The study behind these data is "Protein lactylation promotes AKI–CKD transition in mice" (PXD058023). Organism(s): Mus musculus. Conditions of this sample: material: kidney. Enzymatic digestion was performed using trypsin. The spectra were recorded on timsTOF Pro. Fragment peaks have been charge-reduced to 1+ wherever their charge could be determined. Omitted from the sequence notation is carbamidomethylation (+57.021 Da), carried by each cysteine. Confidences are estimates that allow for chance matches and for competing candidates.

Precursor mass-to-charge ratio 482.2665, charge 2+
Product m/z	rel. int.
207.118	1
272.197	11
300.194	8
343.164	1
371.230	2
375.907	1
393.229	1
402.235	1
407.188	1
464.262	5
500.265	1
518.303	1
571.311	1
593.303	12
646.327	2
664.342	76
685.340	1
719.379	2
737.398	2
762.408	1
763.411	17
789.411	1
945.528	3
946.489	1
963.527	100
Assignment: K(lac)VAEAFAR
Reliability: leaning, 75%
Measured neutral mass: 962.518 Da
Peak identities: 393.229 y3; 464.262 y4; 593.303 y5; 664.342 y6; 763.411 y7; 300.194 b2; 371.230 b3; 500.265 b4; 571.311 b5; 789.411 b7; 646.327 y6-H2O; 272.197 a2; 963.527 prec